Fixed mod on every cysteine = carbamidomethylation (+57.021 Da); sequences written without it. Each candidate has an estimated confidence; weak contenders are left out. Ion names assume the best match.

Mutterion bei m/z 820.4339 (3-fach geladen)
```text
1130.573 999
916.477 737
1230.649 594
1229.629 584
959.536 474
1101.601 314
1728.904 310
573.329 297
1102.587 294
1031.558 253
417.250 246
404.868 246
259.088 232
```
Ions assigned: 417.250 [y3]; 573.329 [y5]; 916.477 [y8]; 1130.573 [y10]; 1229.629 [y11]; 959.536 [b10]; 1101.601 [b12]; 1230.649 [b13]
Candidates, best first: {"KGILFGSQGAAAEVDVDDLGVLER": "90%"}
Elemental formula: C107H175N29O37
Precursor error: +3.9 ppm
Neutral mass: 2458.280 Da
Residues the ladder does not order: K1-A10, D15-V16, D17-L19, G20-V21, L22-R24

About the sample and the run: The specimen is from Nicotiana benthamiana. The peptides result from digestion with trypsin. Spectra from Q Exactive, fragmentation method HCD.